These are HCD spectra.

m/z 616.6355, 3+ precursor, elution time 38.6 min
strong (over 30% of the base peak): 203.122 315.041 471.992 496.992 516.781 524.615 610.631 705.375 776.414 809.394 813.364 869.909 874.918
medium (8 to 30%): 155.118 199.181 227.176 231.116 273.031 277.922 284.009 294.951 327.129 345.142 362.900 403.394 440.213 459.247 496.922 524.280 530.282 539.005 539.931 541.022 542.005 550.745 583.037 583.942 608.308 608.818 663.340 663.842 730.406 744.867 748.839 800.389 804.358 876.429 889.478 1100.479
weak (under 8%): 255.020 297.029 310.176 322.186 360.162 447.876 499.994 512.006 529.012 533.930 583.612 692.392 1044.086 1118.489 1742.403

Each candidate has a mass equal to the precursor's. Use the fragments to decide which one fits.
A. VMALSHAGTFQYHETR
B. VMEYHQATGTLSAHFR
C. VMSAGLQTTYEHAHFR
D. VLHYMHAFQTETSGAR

Answer B: VMEYHQATGTLSAHFR.

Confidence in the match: 99%
Interpreted peaks: 203.122 [a2], 231.116 [b2], 322.186 [y2], 360.162 [b3], 459.247 [y3], 530.282 [y4], 539.931 [y14+++], 550.745 [b10-H2O++], 583.612 [y15+++], 583.942 [y15+++ M+1], 610.631 [p-H2O+++], 663.340 [y12++], 730.406 [y6], 744.867 [y13++], 800.389 [y14-H2O++], 809.394 [y14++], 874.918 [y15++], 1100.479 [b10-H2O], 1118.489 [b10]